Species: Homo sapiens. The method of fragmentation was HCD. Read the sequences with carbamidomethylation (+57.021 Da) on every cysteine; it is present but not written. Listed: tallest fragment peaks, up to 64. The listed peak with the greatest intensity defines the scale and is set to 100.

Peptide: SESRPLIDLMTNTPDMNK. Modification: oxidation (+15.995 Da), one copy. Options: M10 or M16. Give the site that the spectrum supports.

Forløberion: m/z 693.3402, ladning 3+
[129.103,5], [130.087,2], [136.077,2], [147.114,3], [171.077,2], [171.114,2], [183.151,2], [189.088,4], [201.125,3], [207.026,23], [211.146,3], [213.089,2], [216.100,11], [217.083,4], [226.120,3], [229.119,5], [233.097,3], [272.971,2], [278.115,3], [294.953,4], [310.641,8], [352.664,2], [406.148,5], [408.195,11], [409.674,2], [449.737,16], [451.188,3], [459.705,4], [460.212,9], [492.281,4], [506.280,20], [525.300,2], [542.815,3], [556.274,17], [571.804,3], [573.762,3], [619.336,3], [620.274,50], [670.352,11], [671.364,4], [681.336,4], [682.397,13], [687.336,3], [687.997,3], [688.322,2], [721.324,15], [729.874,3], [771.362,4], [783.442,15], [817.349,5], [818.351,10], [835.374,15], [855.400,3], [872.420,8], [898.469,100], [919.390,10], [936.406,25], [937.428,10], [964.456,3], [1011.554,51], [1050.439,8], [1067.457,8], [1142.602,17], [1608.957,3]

The position is M16, as in SESRPLIDLMTNTPDM[Oxidation]NK. Checked against y5 at 620.274, y6 at 721.324 and b10 at 1142.602: M16 fits, no fit for M10.

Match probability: 0.99
Fragment ions:
147.114: y1
408.195: y3
620.274: y5
310.641: y5(2+)
721.324: y6
835.374: y7
1067.457: y9
217.083: b2
670.352: b6
783.442: b7
898.469: b8
449.737: b8(2+)
1011.554: b9
506.280: b9(2+)
1142.602: b10
571.804: b10(2+)
729.874: b13(2+)
129.103: y1-18
130.087: y1-17
556.274: y5-64
817.349: y7-18
409.674: y7-17(2+)
872.420: y8-64
919.390: y8-17
459.705: y8-18(2+)
1050.439: y9-17
189.088: a2
687.336: precursor-18(3+)
183.151: int(PL-28)
201.125: int(ID-28)
211.146: int(PL)
213.089: int(PD)
216.100: int(TN)
229.119: int(ID)
233.097: int(MT)